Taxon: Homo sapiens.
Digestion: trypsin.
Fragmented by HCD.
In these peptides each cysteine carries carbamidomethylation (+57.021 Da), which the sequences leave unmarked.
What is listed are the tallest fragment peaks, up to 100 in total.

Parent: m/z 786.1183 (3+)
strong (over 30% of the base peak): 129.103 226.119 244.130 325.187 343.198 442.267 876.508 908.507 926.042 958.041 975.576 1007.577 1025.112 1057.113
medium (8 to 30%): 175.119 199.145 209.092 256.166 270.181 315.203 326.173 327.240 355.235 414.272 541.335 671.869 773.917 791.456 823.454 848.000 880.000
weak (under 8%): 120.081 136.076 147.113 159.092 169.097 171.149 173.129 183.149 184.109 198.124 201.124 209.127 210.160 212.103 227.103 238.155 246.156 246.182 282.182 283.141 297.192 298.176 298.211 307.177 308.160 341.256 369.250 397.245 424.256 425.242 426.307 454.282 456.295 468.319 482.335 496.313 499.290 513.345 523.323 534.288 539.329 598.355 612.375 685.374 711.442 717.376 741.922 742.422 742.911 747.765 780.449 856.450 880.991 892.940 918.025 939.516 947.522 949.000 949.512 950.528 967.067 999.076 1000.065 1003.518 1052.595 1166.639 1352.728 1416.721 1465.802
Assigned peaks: 175.12 y1, 246.16 y2, 456.30 y4, 717.38 y11 2+, 773.92 y12 2+, 823.45 y13 2+, 880.00 y14 2+, 908.51 y15 2+, 958.04 y16 2+, 1007.58 y17 2+, 1057.11 y18 2+, 244.13 b2, 343.20 b3, 442.27 b4, 541.34 b5, 598.36 b6, 711.44 b7, 539.33 y5-CH4SO, 856.45 y7-NH3, 1003.52 y8-NH3, 1416.72 y11-NH3, 685.37 y11-CH4SO 2+, 741.92 y12-CH4SO 2+, 791.46 y13-CH4SO 2+, 848.00 y14-CH4SO 2+, 876.51 y15-CH4SO 2+, 926.04 y16-CH4SO 2+, 975.58 y17-CH4SO 2+, 1025.11 y18-CH4SO 2+, 226.12 b2-H2O, 227.10 b2-NH3, 325.19 b3-H2O, 326.17 b3-NH3, 424.26 b4-H2O, 425.24 b4-NH3, 523.32 b5-H2O, 397.25 b8-NH3 2+, 315.20 a3, 414.27 a4, 171.15 internal VV-CO, 199.15 internal VV, 256.17 internal VVG, 270.18 internal VGI, 282.18 internal PIA, 298.21 internal VVV, 327.24 internal KVV, 355.24 internal VVVG, 369.25 internal VVGI, 426.31 internal KVVV, 120.08 immonium F, 159.09 immonium W, 742.42 y12-CH4SO 2+ 13C
Ranked matches:
1) DKVVVGIVLWNIFNRM[+15.9949]PIAR [0.99]
PTMs: oxidation on M16; Calculated monoisotopic mass: 2355.3249 Da; Precursor mass error: +3.5 ppm; Intensity explained: 83%; Backbone bonds with an ion: 11 of 19; From protein: Apoptosis-inducing factor 1, mitochondrial (AIFM1, O95831); Protein's organism: Homo sapiens; Neutral mass: 2355.333 Da; Order not fixed by the main ion series: D1-K2, W10-M16, P17-I18